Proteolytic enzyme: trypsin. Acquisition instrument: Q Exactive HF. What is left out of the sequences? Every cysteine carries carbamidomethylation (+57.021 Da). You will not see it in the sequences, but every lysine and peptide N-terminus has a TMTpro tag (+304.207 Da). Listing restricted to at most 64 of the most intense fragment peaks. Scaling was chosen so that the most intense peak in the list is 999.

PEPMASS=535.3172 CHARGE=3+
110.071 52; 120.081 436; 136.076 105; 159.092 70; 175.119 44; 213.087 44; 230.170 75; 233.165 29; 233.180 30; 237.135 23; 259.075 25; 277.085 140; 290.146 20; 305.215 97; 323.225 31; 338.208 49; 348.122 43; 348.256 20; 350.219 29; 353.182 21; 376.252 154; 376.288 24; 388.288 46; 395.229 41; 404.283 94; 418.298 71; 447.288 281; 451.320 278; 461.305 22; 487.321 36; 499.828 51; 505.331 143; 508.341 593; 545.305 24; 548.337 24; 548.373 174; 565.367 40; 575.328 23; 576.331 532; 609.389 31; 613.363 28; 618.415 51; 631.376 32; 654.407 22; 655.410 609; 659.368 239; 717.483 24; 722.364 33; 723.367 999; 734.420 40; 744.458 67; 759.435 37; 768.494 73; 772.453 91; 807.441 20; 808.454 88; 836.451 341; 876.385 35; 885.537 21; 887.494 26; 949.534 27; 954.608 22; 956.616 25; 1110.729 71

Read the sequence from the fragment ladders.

Precursor neutral mass is 1602.930 Da (m/z 535.3172, charge state 3+).

y series, read from the C-terminus, starting from water plus a proton (19.018):
y1 451.320: +432.302 = K(+304.21)
y2 508.341: +57.021 = G
y3 655.410: +147.069 = F
y4 768.494: +113.084 = L/I
From the last y ion to the whole peptide (MH+): 835.44 = a stretch of undetermined residues

From the N-terminus, the b series, with one proton (1.007) as its origin:
b1 376.252: +375.245 = A with the terminal +304.21
b2 447.288: +71.036 = A
b3 576.331: +129.043 = E
b4 723.367: +147.036 = M(+15.99)
b5 836.451: +113.084 = L/I
b6 949.534: +113.083 = L/I
Spacing between the final b ion and MH+ minus water: 636.39 = a stretch of undetermined residues

Record: peptide AAEM[Oxidation]LLFGK, matched; mass 1602.930 Da, calculated. The ladders do not distinguish L from I.

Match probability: 0.99
Fragment matches: 120.081 = imm F, 259.075 = EM[Oxidation]-H2O internal, 277.085 = EM[Oxidation] internal, 305.215 = whole tag, 348.122 = AEM[Oxidation] internal, 348.256 = a1, 376.252 = b1, 447.288 = b2, 451.320 = y1, 508.341 = y2, 548.337 = a3, 576.331 = b3, 655.410 = y3, 659.368 = b4-CH4SO, 723.367 = b4, 768.494 = y4, 772.453 = b5-CH4SO, 808.454 = a5, 836.451 = b5, 885.537 = b6-CH4SO, 949.534 = b6